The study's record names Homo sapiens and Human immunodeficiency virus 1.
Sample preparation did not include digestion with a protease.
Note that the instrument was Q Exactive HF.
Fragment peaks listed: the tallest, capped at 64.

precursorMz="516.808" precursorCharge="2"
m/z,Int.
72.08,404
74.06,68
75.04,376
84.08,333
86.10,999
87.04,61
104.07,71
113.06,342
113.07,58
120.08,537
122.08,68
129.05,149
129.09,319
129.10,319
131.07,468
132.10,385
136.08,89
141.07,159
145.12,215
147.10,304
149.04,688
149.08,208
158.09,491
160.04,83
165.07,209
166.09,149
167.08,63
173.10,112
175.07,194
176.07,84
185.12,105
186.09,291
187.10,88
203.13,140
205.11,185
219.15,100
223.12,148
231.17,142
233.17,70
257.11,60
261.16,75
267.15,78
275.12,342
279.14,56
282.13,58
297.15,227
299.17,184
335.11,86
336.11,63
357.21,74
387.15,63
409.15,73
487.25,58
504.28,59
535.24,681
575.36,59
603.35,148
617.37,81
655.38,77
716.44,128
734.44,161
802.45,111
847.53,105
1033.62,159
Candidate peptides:
  NAIDKLFVL (almost certain, 99%)
Modifications: none
Backbone bonds with an ion: 5 of 8
Source protein: Transaldolase (TALDO1, P37837)
Protein positions: 82-90
Observed mass: 1031.601 Da
Stretches of unproven order: N1-A2, D4-L6
Interpreted peaks: y1 = 132.10 | y2 = 231.17 | y6 = 734.44 | y7 = 847.53 | b2 = 186.09 | b3 = 299.17 | b6 = 655.38 | b7 = 802.45 | y6-H2O = 716.44 | a2 = 158.09 | internal IDK = 357.21 | internal DKLF = 504.28 | imm(V) = 72.08 | imm(K-NH3) = 84.08 | imm(L/I) = 86.10 | imm(F) = 120.08